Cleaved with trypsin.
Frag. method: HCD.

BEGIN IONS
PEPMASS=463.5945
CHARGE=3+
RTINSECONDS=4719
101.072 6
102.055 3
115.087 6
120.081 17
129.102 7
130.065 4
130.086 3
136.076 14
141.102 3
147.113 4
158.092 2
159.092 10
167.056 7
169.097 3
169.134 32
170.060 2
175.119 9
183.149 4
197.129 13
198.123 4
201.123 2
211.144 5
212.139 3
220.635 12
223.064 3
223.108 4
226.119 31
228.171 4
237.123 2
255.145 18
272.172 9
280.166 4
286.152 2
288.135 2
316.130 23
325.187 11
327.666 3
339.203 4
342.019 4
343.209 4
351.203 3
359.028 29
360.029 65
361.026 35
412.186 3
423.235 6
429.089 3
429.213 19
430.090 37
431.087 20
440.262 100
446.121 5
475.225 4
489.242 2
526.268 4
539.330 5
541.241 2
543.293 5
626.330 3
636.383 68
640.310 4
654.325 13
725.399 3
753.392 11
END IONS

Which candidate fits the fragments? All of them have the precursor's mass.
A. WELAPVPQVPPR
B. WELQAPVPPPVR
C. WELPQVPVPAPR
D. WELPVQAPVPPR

Candidate C: WELPQVPVPAPR.

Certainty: 99%
Peak annotations: 101.072 is immonium Q, 102.055 is immonium E, 141.102 is int PA-CO, 158.092 is y1-NH3, 159.092 is immonium W, 169.097 is int PA, 169.134 is int VP-CO, 175.119 is y1, 183.149 is int LP-CO, 197.129 is int VP, 198.123 is int PQ-CO, 211.144 is int LP, 220.635 is y4 2+, 226.119 is int PQ, 255.145 is y2-NH3, 272.172 is y2, 288.135 is a2, 316.130 is b2, 325.187 is int PQV, 339.203 is int LPQ, 343.209 is y3, 423.235 is y4-NH3, 429.213 is b3, 440.262 is y4, 526.268 is b4, 539.330 is y5, 626.330 is a5, 636.383 is y6, 654.325 is b5, 725.399 is a6, 753.392 is b6